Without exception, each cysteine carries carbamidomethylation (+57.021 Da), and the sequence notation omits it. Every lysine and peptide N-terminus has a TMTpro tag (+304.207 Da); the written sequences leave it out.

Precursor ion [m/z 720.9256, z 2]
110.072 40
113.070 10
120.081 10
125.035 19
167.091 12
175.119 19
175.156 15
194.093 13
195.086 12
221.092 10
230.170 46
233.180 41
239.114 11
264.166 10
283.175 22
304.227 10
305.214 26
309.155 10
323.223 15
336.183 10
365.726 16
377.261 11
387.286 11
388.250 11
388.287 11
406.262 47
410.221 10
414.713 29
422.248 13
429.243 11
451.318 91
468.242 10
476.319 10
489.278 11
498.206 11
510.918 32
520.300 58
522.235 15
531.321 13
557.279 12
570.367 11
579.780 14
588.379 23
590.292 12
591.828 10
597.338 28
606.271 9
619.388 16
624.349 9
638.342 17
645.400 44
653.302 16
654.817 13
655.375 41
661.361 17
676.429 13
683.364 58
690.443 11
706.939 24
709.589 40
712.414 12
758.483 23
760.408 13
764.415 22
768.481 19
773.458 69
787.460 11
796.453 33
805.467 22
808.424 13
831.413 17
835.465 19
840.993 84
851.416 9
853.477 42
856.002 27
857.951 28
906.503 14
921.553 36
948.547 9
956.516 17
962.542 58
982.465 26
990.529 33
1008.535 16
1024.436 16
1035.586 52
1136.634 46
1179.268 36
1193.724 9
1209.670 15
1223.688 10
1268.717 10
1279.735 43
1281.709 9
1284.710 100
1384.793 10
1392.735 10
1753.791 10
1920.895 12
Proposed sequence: TNYIGHK (0.99)
Elemental formula: C53[13C]14H107N13[15N]4O17
Monoisotopic mass: 1439.8382 Da
Precursor mass error: -1.1 ppm
Explained intensity: 33%
Cleavages seen: 6 of 6
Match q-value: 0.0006
Protein match: Thrombospondin-1 (THBS1, P07996)
Protein positions: 256-262
Taxon: Homo sapiens
Annotated peaks:
- 110.072: H immonium
- 305.214: cleaved tag
- 406.262: b1
- 451.318: y1
- 520.300: b2
- 570.367: y2-H2O
- 588.379: y2
- 645.400: y3
- 655.375: a3
- 683.364: b3
- 712.414: precursor-NH3^2
- 758.483: y4
- 796.453: b4
- 835.465: b5-H2O
- 853.477: b5
- 921.553: y5
- 962.542: a6
- 990.529: b6
- 1035.586: y6

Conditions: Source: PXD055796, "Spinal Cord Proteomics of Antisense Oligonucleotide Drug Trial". Species: Homo sapiens. Sample details: run type: fraction series; material: spinal cord tissue; extract: high-pH reversed-phase peptide fraction; fraction: 06. The sample was digested using trypsin. Fragmentation was carried out by HCD, with Orbitrap Astral as the instrument.